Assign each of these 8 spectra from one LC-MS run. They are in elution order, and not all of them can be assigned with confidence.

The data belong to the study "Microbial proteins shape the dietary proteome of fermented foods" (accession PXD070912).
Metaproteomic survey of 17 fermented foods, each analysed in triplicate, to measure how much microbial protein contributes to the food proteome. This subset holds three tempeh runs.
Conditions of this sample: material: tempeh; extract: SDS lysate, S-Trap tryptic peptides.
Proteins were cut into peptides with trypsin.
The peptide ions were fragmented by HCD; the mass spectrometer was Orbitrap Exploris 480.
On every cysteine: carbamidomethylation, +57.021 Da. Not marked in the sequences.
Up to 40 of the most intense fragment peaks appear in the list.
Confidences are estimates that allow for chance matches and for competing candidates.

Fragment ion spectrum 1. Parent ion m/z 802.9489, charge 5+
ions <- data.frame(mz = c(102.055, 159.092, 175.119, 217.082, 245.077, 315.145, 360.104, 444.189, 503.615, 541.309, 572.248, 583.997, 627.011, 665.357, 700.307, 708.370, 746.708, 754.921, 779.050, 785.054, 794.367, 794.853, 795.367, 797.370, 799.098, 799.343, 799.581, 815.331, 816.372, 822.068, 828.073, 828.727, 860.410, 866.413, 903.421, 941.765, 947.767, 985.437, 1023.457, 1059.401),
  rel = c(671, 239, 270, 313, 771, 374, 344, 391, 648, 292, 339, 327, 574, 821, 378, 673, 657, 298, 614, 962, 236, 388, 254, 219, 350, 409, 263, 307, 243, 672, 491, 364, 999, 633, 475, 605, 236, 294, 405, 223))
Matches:
1. WQEQQDEDED(-h2o)EDEDDEDEQIPSHPPRRPSHGKR [10%]
2. WQEQQDEDEDED(-h2o)EDDEDEQIPSHPPRRPSHGKR [10%]
3. WQEQQDEDEDEDED(-h2o)DEDEQIPSHPPRRPSHGKR [10%]
4. WQEQQDEDEDEDEDD(-h2o)EDEQIPSHPPRRPSHGKR [10%]
5. other [60%]
Observed mass: 4009.708 Da
Identified fragments for the first candidate:
785.054	y20+++
665.357	y17+++
245.077	internal DE
708.370	y18+++
102.055	imm E
746.708	y19+++
503.615	y13+++
866.413	y22+++
941.765	y24+++
627.011	y16+++
828.073	y21+++
799.343	precursor-H2O^5
444.189	b3
700.307	b5
315.145	b2
360.104	internal DED
572.248	b4
583.997	y15+++
217.082	internal DE-CO
815.331	b6
754.921	y13++
541.309	y14+++
175.119	y1
159.092	imm W
1059.401	b8

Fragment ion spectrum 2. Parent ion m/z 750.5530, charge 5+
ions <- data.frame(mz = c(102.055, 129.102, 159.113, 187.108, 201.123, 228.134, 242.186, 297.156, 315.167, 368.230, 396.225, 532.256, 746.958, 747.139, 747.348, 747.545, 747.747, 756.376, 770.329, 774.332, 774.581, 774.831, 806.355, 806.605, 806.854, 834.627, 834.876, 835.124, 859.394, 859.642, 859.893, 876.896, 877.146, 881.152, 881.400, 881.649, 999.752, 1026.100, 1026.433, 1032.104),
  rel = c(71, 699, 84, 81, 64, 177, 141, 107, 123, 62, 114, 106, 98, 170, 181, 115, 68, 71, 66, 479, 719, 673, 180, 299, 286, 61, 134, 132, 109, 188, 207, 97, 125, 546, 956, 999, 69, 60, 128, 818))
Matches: unassigned
Observed mass: 3747.729 Da

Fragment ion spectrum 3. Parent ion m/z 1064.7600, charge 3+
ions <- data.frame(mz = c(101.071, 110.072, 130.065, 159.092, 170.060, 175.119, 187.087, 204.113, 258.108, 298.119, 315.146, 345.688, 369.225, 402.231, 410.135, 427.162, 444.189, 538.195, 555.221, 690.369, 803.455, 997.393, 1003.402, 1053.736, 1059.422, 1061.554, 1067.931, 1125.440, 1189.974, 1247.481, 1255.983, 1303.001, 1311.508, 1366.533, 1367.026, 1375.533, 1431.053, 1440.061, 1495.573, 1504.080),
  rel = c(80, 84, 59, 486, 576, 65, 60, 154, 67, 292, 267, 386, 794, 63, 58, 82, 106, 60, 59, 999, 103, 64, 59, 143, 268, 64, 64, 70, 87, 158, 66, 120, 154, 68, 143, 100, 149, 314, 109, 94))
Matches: unknown
Observed mass: 3191.258 Da

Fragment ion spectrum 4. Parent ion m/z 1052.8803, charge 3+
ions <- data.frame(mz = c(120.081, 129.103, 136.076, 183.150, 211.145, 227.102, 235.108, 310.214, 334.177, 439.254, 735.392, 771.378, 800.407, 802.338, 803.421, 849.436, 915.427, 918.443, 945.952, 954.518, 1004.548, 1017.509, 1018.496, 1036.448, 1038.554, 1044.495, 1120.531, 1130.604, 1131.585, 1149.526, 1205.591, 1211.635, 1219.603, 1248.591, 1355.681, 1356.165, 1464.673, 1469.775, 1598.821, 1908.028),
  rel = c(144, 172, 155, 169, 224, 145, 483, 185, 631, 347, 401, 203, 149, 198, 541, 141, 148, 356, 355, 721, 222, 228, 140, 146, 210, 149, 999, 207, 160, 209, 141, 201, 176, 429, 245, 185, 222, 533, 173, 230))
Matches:
1. YAVICQEN(deam)GLVPIVEPEILVDGPHDIHK isolated at M+1 [80%]
2. YAVICQ(deam)ENGLVPIVEPEILVDGPHDIHK isolated at M+1 [5%]
Observed mass: 3155.619 Da (M+1 peak)
Identified fragments for the first candidate:
954.518	y17++
334.177	b3
803.421	y7
1469.775	y13
235.108	b2
1248.591	b11
735.392	y13++
918.443	y8
439.254	internal PIVE
1908.028	y17
1017.509	y9
211.145	internal PI
1149.526	b10
1130.604	y10
310.214	internal LVP
1598.821	y14
129.103	y1-H2O
183.150	internal PI-CO
136.076	imm Y
1036.448	b9
227.102	internal EP

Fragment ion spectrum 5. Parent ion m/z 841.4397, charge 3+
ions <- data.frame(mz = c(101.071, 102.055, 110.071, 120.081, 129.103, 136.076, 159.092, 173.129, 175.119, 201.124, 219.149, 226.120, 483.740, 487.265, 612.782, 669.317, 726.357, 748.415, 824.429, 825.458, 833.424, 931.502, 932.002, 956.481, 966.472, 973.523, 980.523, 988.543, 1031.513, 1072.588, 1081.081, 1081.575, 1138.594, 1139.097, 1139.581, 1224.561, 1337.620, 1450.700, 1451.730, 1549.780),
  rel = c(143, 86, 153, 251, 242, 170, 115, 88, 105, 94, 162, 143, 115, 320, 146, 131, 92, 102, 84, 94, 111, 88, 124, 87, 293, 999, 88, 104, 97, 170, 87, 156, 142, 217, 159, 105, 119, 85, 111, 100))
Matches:
1. VFDGELQEGQVLIVPQNFAVAAR + a sodium ion in place of a proton (+21.982 Da) (site open) [40%]
2. other [60%]
Observed mass: 2521.297 Da
Identified fragments:
973.523	y9
487.265	y9++
120.081	imm F
1139.097	y21++ iso1
1072.588	y10
219.149	a2
1081.575	y20++ iso1
226.120	internal PQ
101.071	imm Q
1138.594	y21++
932.002	y17++ iso1
1337.620	b12
1224.561	b11
175.119	y1
748.415	y7
1549.780	b14
931.502	y17++
956.481	y9-NH3
1081.081	y20++
102.055	imm E
1450.700	b13

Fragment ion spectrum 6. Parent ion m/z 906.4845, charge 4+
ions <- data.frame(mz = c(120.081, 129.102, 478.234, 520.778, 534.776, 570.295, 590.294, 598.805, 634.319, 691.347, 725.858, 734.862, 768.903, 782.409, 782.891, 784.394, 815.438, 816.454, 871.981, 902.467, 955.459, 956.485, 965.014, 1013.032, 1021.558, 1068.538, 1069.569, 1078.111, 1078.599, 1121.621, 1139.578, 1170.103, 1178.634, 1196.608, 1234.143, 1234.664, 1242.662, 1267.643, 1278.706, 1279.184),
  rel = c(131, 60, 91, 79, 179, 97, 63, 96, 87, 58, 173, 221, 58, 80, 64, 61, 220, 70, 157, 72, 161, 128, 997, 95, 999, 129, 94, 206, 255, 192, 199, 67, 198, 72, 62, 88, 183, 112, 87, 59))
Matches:
1. TNDRPSIGNLAGANSLLN(deam)ALPEEVIQQTFNLRR [85%]
2. other [15%]
Theoretical neutral mass: 3621.8863 Da
Mass error: +6.2 ppm
Share of listed intensity explained: 82%
Observed mass: 3621.909 Da
Identified fragments:
1021.558	y17++
965.014	y16++
734.862	b15++
815.438	y13++
1078.111	y18++
1139.578	b11
1178.634	y20++
1121.621	y19++
1242.662	y22++
534.776	b10++
725.858	b15-H2O++
955.459	b9
871.981	y14++
120.081	imm F
1068.538	b10
1267.643	b13
570.295	b11++
598.805	b12++
1013.032	y17-NH3++
478.234	b9++
634.319	b13++
1196.608	b12
782.891	b16-NH3++
590.294	b12-NH3++
1234.143	y22-NH3++
784.394	b7
691.347	b14++

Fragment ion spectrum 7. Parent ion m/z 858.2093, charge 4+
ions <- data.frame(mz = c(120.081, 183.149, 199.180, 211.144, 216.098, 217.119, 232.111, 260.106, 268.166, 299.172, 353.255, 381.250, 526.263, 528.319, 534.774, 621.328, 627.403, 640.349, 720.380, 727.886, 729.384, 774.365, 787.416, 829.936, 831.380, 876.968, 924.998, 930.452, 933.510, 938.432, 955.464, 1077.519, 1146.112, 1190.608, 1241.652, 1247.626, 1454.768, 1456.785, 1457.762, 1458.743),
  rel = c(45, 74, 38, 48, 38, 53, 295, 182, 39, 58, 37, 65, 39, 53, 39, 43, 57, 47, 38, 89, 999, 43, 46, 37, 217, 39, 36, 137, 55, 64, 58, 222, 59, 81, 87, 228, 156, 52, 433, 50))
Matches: no peptide assigned
Observed mass: 3428.808 Da

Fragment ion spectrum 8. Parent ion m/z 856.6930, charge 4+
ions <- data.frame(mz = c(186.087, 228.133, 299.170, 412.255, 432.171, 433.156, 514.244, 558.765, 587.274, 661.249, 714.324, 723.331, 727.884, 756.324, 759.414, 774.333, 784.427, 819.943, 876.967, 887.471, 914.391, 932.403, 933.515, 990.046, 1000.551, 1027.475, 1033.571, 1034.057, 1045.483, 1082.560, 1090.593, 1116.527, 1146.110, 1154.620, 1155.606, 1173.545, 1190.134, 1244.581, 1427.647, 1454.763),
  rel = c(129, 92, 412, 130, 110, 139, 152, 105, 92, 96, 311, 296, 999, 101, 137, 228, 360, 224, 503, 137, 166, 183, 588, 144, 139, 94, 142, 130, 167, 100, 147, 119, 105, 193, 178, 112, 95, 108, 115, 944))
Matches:
1. TN(deam)DTPMIGTLAGANSLLNALPEEVIQHTFNLK [95%]
Theoretical neutral mass: 3422.7392 Da
Mass error: +1.1 ppm
Share of listed intensity explained: 85%
Observed mass: 3422.743 Da
Identified fragments:
727.884	y12++
1454.763	y12
933.515	y16++
876.967	y15++
299.170	internal LNA
784.427	y13++
774.333	b7
819.943	y14++
1154.620	y21++
932.403	b9
1045.483	b10
914.391	b9-H2O
514.244	internal QHTF
1090.593	y19++
990.046	y17++
1033.571	y18++
433.156	b4
1000.551	y8
759.414	y6
887.471	y7
412.255	internal LLNA
186.087	internal AN
1116.527	b11
1427.647	b15-H2O
1173.545	b12
1244.581	b13
1146.110	y21-NH3++
756.324	b7-H2O
661.249	b6
1190.134	y22++
1027.475	b10-H2O
228.133	internal LN